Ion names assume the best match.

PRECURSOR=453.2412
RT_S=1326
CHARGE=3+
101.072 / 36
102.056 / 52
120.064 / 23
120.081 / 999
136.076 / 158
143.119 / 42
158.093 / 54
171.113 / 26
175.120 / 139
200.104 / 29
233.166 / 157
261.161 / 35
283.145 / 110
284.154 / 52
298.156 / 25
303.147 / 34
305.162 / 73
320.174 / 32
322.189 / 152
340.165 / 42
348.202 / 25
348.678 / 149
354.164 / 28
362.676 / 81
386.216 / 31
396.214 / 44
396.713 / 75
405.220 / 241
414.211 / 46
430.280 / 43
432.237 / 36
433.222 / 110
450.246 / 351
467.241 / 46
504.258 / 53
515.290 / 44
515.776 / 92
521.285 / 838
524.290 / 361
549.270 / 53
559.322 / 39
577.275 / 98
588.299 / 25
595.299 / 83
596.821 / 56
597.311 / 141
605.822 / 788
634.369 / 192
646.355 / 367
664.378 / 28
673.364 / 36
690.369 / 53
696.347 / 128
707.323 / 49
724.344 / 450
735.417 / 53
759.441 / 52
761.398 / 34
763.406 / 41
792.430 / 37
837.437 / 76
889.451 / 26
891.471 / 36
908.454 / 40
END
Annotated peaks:
m/z 175.120: y1+ +R
m/z 322.189: y2+ +F
m/z 450.246: y3+ +Q
m/z 521.285: y4+ +A
m/z 634.369: y5+ +L
m/z 763.406: y6+ +E
m/z 891.471: y7+ +Q
m/z 524.290: y8++ +R
m/z 605.822: y9++ +Y
m/z 467.241: b3+ +FYR
m/z 595.299: b4+ +Q
m/z 298.156: b4++
m/z 724.344: b5+ +E
m/z 362.676: b5++
m/z 158.093: y1-NH3+
m/z 305.162: y2-NH3+
m/z 432.237: y3-H2O+
m/z 433.222: y3-NH3+
m/z 504.258: y4-NH3+
m/z 515.290: y8-H2O++
m/z 515.776: y8-NH3++
m/z 596.821: y9-H2O++
m/z 597.311: y9-NH3++
m/z 707.323: b5-NH3+
m/z 354.164: b5-NH3++
m/z 283.145: a2+
m/z 696.347: a5+
m/z 200.104: int(AQ)
m/z 320.174: int(YR)
m/z 414.211: int(RQE)
m/z 577.275: int(YRQE)
m/z 101.072: Imm-Q
m/z 102.056: Imm-E
m/z 120.081: Imm-F
m/z 136.076: Imm-Y
Peptide: FYRQELAQFR (99%)
Calculated mass: 1356.6939 Da
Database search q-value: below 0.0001
From protein: Phosphoenolpyruvate synthase (DVU_1833, Q72B07)
Location: 1137-1146
Order not shown by the fragments: none

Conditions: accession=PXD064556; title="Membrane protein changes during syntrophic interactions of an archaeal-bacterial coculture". Species in the dataset: Nitratidesulfovibrio vulgaris str. Hildenborough and Methanococcus maripaludis S2. Stationary-phase cells pelleted, washed, sonicated in Tris; 100 µg protein reduced, alkylated and trypsin-digested by protein aggregation capture; peptides analysed by EASY nanoLC1000 with Orbitrap Exploris 480 MS/MS, label-free. The protein sample was treated with trypsin for digestion. Acquisition: HCD on Orbitrap Exploris 480.